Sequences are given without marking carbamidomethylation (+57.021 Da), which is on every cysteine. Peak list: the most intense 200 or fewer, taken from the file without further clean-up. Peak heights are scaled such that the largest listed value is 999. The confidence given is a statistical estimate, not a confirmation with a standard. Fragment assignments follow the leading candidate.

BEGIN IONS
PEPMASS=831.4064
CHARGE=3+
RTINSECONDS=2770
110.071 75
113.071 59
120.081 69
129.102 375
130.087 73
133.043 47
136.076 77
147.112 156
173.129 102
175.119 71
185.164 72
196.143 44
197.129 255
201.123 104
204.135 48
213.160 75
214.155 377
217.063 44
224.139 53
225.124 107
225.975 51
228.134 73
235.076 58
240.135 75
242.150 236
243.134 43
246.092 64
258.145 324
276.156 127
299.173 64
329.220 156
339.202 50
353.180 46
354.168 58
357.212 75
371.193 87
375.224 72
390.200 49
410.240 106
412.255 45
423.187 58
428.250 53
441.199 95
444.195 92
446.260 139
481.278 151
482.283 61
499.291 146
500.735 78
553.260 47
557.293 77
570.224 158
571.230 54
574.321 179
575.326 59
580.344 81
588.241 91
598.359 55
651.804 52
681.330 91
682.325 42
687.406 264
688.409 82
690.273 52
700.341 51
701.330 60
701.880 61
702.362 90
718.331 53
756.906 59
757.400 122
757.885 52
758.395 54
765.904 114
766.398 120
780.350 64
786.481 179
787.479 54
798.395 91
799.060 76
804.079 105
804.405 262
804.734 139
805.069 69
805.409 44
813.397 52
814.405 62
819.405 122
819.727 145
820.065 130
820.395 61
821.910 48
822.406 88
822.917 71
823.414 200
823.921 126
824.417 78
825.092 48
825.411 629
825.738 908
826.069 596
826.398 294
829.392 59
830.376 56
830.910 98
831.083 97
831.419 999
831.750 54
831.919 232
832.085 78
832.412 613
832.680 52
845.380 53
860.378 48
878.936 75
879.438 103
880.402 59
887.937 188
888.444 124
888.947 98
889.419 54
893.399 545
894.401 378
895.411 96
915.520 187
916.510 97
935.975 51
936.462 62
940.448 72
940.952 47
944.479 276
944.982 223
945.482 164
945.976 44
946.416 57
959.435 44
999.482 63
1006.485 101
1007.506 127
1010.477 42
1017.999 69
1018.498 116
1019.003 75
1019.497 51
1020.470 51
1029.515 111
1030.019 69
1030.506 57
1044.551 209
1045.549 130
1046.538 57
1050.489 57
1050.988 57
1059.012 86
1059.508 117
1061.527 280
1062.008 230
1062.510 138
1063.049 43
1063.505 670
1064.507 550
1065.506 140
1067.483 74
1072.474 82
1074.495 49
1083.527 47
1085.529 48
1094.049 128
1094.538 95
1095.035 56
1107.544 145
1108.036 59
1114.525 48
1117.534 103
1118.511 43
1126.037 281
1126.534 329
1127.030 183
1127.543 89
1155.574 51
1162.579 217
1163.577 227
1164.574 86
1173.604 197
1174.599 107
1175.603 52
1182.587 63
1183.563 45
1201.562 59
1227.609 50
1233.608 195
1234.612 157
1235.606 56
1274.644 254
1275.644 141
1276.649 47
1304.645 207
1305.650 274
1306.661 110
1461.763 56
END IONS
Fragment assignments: y1+ +K (147.112); y2+ +E (276.156); y3+ +V (375.224); y4+ +A (446.260); y5+ +Q (574.321); y6+ +I (687.406); y7+ +V (786.481); y8+ +E (915.520); y9+ +E (1044.551); y10+ +E (1173.604); y11+ +T (1274.644); y12++ +K (701.880); y13++ +Q (765.904); y14++ +D (823.414); y15++ +E (887.937); y16++ +L (944.479); y17++ +M(+15.99) (1017.999); y18++ +S (1061.527); y19++ +E (1126.037); y20++ +L (1182.587); b2+ +QL (242.150); b3+ +E (371.193); b6+ +SM(+15.99)L (718.331); y1-H2O+ (129.102); y1-NH3+ (130.087); y2-H2O+ (258.145); y3-H2O+ (357.212); y4-H2O+ (428.250); y5-NH3+ (557.293); y10-H2O+ (1155.574); y13-H2O++ (756.906); y13-NH3++ (757.400); y14-H2O++ (814.405); y15-H2O++ (878.936); y15-NH3++ (879.438); y16-NH3++ (935.975); y18-CH4SO++ (1029.515); y19-NH3++ (1117.534); b2-H2O+ (224.139); b2-NH3+ (225.124); b3-H2O+ (353.180); b3-NH3+ (354.168); b4-NH3+ (441.199); b5-NH3+ (588.241); b6-H2O+ (700.341); b6-NH3+ (701.330); b7-H2O+ (829.392); b9-H2O+ (1072.474); b10-NH3+ (1201.562); b11-NH3++ (651.804); b13-H2O++ (780.350); b18-H2O++ (1050.489); a2+ (214.155); precursor-H2O+++ (825.411); int(VI-CO) (185.164); int(VI) (213.160); int(SM(+15.99)-H2O) (217.063); int(SM(+15.99)) (235.076); int(LE) (243.134); int(QAV) (299.173); int(VIQA) (412.255); y5+ 13C (575.326); y6+ 13C (688.409); y7+ 13C (787.479); y14++ 13C (823.921); y14++ 13C2 (824.417); precursor-H2O+++ 13C (825.738); precursor-H2O+++ 13C2 (826.069); precursor-H2O+++ 13C3 (826.398); y15++ 13C (888.444); y15++ 13C2 (888.947); y16++ 13C (944.982); y16++ 13C2 (945.482); y16++ 13C3 (945.976); y17++ 13C (1018.498); y17++ 13C2 (1019.003); y17++ 13C3 (1019.497); y18-CH4SO++ 13C (1030.019); y9+ 13C (1045.549); b18-H2O++ 13C (1050.988); y19++ 13C (1126.534); y19++ 13C2 (1127.030); y10+ 13C (1174.599); y10+ 13C2 (1175.603); y11+ 13C (1275.644); y11+ 13C2 (1276.649)
Call: QLESM(+15.99)LEDQKTEEEVIQAVEK
Posterior probability: 99%
Molecular formula: C104H174N26O42S
Precursor mass error: -1.0 ppm
Matched intensity: 47%
Bond coverage: 20 of 20
Measured neutral mass: 2491.197 Da
Order not fixed by the main ion series: none

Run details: The analysed material came from Scophthalmus maximus. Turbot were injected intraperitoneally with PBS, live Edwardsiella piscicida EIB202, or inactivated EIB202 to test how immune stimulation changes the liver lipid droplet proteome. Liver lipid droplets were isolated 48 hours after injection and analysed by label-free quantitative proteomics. Sample details: material: liver lipid droplets; time: 48 hours post-injection; treatment: PBS injection (control). The protease here was trypsin. Fragmentation by HCD; spectra measured on Q Exactive HF.